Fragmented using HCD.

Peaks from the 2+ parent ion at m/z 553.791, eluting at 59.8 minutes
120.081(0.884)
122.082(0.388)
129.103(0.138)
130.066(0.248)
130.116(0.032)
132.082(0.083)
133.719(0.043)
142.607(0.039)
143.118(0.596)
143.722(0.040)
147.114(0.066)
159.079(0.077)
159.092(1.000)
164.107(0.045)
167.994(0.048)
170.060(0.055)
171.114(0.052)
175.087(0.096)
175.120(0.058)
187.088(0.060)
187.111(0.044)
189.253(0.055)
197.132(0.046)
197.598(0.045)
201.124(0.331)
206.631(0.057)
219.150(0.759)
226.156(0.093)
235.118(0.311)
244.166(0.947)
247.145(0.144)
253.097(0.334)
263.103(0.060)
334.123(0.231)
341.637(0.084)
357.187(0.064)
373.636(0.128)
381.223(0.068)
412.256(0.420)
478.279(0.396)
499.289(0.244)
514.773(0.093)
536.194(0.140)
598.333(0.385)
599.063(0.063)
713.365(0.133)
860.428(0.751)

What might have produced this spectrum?
#1 FVFDWPAPK | 0.99

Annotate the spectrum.
120.081 [imm. F], 129.103 [y(1)-H2O], 147.114 [y(1)], 159.092 [imm. W], 206.631 [y(4)²⁺], 219.150 [a(2)], 226.156 [y(2)-H2O], 244.166 [y(2)], 247.145 [b(2)], 263.103 [internal-FD], 357.187 [y(6)²⁺], 412.256 [y(4)], 598.333 [y(5)], 713.365 [y(6)], 860.428 [y(7)]

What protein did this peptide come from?
Guanylate-binding protein 2 (GBP2, P32456), residues 234 to 242.